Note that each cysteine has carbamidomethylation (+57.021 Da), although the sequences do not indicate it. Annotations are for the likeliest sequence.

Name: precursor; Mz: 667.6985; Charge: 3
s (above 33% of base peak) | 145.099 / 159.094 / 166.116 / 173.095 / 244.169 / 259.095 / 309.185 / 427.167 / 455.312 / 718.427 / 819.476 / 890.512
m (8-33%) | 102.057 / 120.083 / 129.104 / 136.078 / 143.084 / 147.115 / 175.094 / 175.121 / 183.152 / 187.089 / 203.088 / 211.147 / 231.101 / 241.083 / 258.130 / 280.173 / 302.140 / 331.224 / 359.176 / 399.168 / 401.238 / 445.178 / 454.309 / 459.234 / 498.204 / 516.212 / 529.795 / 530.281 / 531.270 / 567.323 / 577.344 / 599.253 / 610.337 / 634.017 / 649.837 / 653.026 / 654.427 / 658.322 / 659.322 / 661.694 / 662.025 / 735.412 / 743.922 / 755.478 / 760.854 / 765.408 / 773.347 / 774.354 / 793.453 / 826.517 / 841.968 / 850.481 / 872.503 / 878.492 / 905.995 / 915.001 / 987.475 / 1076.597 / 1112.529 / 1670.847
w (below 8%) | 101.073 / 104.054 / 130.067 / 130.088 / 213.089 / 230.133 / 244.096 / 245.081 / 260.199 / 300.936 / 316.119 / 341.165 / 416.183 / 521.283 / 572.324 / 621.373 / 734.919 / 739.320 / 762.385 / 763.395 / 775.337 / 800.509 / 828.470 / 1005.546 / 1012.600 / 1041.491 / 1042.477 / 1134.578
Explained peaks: y1 (175.12) | y2 (331.22) | y2(2+) (166.12) | y4(2+) (280.17) | y12(2+) (743.92) | y13(2+) (793.45) | y14(2+) (850.48) | y14(3+) (567.32) | y15(2+) (915.00) | y15(3+) (610.34) | y16(3+) (634.02) | b2 (173.10) | b3 (302.14) | b4 (416.18) | y12-H2O(2+) (734.92) | y12-NH3(2+) (735.41) | y14-NH3(2+) (841.97) | y15-H2O(2+) (906.00) | a2 (145.10) | precursor-H2O(3+) (661.69) | precursor-NH3(3+) (662.03) | internal MIR (401.24) | immonium E (102.06) | immonium M (104.05)
Match: TAENVMIRPTTIDIDRR [highly likely]
Modifications: none
Theoretical neutral mass: 2000.0473 Da
Precursor error: +13.2 ppm
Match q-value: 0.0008
Source protein: Quaternary amine transport ATP-binding protein (opuAA, A0A1D2KA31)
Precursor neutral mass: 2000.074 Da
Peptide ends: one end was not made by the enzyme

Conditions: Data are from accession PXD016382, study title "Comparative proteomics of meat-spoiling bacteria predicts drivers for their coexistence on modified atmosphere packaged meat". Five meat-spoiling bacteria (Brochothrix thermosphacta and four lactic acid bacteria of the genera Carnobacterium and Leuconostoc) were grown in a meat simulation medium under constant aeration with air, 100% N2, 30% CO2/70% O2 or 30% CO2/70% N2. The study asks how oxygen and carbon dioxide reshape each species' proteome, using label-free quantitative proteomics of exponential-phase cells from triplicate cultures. Conditions of this sample: material: bacterial cells; medium: meat simulation medium; time: exponential growth phase. Digested with trypsin. Mass spectrometer Q Exactive HF-X, fragmentation HCD.